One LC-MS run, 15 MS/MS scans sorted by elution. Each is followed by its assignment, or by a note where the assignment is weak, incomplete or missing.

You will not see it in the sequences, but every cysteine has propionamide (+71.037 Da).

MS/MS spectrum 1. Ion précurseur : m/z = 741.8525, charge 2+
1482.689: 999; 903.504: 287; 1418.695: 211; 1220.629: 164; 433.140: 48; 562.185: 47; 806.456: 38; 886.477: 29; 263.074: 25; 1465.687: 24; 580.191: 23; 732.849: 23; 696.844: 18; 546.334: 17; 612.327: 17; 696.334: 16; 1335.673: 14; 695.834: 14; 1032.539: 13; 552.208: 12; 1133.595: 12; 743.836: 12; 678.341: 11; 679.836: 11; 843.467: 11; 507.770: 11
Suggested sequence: no peptide assigned

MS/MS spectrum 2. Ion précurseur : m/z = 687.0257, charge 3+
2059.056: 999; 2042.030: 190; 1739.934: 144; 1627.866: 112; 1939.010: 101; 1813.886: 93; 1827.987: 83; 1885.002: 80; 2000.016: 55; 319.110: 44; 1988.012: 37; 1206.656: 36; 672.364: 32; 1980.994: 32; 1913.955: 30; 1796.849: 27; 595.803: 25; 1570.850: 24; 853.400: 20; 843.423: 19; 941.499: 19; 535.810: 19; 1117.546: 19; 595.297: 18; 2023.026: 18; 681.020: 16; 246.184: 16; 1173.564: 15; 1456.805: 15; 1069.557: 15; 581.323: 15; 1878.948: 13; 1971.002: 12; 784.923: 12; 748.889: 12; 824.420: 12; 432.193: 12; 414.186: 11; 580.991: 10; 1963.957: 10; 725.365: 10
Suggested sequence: unknown

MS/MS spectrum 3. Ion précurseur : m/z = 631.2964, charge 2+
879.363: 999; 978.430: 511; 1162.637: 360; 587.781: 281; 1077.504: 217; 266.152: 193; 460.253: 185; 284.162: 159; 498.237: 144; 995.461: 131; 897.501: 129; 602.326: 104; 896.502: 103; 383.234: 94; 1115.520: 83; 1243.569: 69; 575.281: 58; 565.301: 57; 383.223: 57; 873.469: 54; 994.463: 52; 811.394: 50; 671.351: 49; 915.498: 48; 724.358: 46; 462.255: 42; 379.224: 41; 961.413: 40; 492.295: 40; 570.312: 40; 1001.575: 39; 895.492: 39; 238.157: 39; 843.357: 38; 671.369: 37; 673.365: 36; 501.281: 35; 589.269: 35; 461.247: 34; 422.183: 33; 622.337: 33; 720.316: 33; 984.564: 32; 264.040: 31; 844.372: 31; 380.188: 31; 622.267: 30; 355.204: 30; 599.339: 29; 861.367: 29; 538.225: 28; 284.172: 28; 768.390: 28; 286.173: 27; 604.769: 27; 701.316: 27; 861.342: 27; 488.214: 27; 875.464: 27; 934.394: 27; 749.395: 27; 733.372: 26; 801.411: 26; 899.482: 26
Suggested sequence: not identified

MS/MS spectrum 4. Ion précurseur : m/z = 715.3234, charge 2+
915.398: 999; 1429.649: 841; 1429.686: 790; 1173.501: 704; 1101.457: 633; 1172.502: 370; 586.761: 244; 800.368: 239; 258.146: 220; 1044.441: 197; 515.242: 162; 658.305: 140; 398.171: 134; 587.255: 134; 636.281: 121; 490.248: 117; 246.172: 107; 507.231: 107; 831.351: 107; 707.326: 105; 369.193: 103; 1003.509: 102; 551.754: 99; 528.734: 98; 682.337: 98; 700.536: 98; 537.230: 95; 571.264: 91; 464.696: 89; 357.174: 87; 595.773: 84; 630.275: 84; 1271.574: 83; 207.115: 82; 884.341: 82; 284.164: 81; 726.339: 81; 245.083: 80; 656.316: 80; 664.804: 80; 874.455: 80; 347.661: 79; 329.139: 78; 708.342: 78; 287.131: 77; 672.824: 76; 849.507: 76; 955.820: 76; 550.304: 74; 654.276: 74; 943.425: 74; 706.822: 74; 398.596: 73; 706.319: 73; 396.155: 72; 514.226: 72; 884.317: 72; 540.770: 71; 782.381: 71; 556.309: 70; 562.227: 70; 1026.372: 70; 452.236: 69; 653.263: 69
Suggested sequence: no peptide assigned

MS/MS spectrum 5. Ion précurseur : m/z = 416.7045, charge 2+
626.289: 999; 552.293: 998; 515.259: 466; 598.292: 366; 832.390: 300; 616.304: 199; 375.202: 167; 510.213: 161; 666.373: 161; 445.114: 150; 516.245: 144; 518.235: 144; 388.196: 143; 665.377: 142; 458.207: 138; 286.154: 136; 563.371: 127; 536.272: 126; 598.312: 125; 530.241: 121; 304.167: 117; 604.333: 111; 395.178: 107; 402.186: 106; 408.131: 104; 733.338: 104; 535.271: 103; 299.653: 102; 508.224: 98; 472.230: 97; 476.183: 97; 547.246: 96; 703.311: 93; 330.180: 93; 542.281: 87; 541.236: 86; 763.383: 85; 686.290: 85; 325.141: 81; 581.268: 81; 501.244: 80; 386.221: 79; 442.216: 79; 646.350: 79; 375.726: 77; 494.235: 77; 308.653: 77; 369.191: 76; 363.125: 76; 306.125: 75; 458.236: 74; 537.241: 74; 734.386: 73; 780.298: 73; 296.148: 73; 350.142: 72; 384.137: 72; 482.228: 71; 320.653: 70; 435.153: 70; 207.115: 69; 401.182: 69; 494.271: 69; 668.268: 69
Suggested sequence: not identified

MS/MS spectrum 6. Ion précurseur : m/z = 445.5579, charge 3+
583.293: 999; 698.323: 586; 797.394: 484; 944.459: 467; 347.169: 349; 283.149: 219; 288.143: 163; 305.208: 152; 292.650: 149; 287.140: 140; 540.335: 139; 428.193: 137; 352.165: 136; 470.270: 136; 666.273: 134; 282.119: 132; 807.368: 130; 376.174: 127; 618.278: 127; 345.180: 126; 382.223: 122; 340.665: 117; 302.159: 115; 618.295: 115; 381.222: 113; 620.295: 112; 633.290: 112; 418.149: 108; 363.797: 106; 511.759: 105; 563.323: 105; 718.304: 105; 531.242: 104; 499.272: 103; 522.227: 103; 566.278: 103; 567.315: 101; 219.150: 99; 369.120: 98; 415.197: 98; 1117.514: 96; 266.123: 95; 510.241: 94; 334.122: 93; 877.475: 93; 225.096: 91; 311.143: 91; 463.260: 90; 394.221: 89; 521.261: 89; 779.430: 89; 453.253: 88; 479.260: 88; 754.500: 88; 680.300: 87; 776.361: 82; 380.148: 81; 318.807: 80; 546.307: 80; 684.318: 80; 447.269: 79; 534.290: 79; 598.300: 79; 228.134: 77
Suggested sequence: NLYFVDHVGDR 95%
Precursor error: +7.8 ppm | Matched intensity: 38% | Order taken from the database: N1-L2, H7-V8, G9-R11
Annotation: {"228.13": "b2", "283.15": "y5-H2O^2+", "340.67": "y6-H2O^2+", "347.17": "y3", "566.28": "y5-NH3", "583.29": "y5", "680.30": "y6-H2O", "698.32": "y6", "797.39": "y7", "944.46": "y8"}

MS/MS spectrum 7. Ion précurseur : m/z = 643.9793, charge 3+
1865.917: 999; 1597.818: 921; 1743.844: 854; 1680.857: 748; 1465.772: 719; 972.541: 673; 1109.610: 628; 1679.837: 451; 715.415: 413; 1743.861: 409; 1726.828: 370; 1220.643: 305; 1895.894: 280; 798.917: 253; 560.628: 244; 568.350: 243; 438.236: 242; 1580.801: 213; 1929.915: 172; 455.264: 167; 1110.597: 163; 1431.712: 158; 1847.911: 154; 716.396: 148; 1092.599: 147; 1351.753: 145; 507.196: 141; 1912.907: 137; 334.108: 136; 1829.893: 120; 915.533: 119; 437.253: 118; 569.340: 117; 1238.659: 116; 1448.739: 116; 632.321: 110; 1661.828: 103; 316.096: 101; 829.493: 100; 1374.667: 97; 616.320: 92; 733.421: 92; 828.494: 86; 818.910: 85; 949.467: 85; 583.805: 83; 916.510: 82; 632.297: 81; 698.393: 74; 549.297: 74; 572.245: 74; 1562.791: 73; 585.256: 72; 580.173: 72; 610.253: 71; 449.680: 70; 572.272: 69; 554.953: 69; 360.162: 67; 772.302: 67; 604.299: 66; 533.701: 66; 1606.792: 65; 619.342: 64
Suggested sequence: unknown

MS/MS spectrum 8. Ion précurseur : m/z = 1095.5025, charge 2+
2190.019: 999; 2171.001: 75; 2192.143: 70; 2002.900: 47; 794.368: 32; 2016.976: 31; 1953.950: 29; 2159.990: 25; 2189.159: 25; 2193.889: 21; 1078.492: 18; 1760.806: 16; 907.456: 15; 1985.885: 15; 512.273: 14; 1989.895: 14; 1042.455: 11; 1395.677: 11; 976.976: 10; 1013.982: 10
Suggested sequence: unassigned

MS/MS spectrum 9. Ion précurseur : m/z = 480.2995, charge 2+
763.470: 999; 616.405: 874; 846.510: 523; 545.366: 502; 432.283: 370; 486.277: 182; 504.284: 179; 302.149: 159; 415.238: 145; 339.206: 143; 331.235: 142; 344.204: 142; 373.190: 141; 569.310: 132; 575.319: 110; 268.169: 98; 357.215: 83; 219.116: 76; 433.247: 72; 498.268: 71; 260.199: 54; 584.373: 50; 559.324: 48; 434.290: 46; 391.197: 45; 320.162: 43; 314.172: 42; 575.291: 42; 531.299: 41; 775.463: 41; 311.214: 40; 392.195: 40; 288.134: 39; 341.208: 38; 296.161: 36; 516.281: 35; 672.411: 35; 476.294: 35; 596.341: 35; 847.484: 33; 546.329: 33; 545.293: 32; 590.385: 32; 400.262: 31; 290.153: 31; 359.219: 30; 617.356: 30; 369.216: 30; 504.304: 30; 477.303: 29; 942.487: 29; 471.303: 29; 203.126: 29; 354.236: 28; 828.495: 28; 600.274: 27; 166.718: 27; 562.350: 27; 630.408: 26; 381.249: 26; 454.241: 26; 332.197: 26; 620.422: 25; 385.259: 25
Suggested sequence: unassigned

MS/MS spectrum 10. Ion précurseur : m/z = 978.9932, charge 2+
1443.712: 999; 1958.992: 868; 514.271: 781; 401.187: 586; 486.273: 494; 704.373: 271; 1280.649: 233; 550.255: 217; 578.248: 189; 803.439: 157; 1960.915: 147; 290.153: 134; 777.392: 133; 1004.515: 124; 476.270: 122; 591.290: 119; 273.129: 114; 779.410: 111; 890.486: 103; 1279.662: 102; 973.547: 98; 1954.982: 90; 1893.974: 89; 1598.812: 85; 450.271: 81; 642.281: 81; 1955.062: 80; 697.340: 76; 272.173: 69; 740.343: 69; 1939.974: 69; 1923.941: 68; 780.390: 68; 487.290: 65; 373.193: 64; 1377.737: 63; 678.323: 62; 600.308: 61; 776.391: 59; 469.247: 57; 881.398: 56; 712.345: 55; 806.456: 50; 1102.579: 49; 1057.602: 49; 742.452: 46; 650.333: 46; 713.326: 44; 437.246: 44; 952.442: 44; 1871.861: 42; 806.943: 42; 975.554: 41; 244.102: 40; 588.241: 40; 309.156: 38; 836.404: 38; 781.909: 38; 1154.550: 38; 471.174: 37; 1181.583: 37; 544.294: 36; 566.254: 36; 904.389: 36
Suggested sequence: not identified

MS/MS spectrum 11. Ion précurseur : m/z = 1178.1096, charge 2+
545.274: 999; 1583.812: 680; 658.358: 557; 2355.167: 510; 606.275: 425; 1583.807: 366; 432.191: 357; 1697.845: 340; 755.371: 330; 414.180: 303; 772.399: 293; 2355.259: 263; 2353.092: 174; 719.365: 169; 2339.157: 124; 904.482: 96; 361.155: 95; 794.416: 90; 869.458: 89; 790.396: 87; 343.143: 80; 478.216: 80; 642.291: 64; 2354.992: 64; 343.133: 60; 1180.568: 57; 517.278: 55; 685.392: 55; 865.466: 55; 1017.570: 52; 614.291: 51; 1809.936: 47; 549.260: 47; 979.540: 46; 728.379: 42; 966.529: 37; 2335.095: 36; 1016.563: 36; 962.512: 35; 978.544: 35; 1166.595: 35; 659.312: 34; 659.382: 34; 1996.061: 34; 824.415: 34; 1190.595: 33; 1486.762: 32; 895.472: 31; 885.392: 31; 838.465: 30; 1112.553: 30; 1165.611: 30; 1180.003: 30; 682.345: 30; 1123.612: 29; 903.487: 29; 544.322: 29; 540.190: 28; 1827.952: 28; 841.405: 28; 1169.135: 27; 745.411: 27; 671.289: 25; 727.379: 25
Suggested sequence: PSHPSEPVLAIDACEPPRNVR 35%
Annotation: {"544.32": "y4", "614.29": "y10^2+", "1112.55": "y9"}

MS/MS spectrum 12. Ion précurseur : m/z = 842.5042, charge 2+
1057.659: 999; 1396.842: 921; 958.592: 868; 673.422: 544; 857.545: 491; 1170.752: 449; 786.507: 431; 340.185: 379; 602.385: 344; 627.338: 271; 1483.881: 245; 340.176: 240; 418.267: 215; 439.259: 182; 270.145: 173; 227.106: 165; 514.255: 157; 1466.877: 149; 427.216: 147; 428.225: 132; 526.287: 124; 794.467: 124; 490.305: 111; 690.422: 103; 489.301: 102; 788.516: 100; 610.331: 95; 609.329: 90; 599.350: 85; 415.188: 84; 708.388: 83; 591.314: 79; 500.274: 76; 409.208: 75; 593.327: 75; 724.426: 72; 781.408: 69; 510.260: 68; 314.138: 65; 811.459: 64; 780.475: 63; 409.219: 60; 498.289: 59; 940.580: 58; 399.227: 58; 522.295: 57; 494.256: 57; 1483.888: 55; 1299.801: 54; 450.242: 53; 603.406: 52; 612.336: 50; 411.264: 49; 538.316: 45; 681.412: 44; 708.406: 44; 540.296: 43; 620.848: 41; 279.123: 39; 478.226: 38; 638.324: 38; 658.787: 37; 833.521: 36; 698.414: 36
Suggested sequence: ESPLSLGLRLLSRSR 40%
Annotation: {"314.14": "b3", "399.23": "a4", "409.21": "b4-H2O", "411.26": "internal-PLSL", "427.22": "b4", "514.26": "b5", "609.33": "b6-H2O", "627.34": "b6", "1057.66": "y9", "1170.75": "y10"}

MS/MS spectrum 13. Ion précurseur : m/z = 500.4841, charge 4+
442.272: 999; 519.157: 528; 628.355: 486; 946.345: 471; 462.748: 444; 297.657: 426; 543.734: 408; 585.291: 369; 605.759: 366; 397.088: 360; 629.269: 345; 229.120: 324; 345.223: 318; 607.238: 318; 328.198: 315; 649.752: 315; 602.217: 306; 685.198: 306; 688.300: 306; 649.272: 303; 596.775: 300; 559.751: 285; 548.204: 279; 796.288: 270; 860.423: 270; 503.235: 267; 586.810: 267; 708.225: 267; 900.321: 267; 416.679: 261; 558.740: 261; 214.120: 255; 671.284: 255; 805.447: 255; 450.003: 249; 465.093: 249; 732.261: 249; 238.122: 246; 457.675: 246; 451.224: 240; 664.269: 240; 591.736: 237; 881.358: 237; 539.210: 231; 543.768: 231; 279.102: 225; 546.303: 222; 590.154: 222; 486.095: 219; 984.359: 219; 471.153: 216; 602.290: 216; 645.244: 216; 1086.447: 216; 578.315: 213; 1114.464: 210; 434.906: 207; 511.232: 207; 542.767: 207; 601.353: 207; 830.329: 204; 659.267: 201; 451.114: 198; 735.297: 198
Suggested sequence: no reliable match

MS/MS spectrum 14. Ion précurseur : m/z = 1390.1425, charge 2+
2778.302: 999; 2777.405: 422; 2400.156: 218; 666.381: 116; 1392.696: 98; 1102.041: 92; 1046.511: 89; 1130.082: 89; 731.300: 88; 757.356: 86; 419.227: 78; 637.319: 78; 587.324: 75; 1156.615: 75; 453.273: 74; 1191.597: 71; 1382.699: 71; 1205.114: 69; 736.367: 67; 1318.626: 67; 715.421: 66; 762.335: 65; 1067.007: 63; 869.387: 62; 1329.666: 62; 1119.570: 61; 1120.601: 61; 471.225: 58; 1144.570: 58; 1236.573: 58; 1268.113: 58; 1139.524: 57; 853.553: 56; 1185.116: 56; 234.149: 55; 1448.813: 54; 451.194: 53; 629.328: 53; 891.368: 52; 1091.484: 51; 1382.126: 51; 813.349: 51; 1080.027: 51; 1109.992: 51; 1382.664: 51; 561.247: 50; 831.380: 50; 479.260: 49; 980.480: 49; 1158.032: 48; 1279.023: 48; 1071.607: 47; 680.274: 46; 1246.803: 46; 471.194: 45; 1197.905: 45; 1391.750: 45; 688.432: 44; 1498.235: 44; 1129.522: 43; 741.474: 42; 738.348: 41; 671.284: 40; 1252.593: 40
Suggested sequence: unidentified

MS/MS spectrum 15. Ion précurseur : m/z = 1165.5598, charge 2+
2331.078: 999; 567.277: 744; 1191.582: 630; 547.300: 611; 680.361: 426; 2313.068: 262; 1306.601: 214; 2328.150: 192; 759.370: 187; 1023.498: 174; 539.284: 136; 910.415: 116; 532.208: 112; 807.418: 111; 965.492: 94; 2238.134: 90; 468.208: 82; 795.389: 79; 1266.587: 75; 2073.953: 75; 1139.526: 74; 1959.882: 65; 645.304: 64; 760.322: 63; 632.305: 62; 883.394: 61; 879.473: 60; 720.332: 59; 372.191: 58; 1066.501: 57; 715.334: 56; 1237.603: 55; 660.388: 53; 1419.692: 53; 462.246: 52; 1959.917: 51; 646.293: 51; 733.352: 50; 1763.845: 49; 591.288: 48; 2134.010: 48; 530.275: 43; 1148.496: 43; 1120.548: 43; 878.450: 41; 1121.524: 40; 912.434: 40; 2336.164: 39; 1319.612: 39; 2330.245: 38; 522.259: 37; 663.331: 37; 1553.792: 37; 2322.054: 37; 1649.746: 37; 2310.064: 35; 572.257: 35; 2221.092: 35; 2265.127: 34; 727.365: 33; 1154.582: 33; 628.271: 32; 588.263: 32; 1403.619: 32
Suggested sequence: no peptide assigned
Several fragments fit a peptide of similar m/z: VASNPYTWFTMEALEETWR (2+), giving y3 462.25, y4 591.29, b6 632.31, y5 720.33, b7 733.35, b9 1066.50, y15 1959.88

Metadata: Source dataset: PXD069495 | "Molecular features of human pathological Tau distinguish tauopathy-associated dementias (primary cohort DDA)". Material from Homo sapiens was analysed. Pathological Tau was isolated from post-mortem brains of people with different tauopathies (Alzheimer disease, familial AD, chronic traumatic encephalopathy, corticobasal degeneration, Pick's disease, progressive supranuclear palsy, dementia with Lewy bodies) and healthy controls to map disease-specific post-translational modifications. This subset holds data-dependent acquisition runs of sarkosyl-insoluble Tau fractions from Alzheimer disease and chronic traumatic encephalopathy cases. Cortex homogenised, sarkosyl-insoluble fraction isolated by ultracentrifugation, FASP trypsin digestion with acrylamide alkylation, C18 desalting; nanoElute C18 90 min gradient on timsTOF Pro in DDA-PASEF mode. The proteins had been digested by trypsin. Spectrometer: timsTOF Pro.